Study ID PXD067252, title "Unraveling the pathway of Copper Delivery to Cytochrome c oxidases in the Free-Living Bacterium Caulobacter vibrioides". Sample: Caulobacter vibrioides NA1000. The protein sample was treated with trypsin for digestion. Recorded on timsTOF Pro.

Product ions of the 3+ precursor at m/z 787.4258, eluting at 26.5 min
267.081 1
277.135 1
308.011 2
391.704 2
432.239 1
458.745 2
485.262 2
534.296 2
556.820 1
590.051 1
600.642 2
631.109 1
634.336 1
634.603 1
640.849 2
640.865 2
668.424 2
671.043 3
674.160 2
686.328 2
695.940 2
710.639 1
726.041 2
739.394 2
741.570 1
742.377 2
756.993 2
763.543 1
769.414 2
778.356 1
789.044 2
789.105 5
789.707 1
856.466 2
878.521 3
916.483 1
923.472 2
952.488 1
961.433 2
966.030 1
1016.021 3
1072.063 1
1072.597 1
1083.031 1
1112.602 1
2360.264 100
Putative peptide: FQRPAPAPSQPAPHPEHLAIAK (0.90)
Mods: none
Theoretical neutral mass: 2359.2549 Da
Error: +0.3 ppm
Bond coverage: 8 of 21
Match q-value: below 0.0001
Measured neutral mass: 2359.256 Da
Order not fixed by the main ion series: F1-R3, A5-S9, P11-A12, P13-H14, P15-H17, L18-I20, A21-K22
Annotated peaks:
b3: 432.239
y10++: 556.820
y12++: 640.865
y14-H2O++: 739.394
y8: 878.521
y18++: 916.483
b17++: 923.472
b9: 952.488
b20++: 1072.063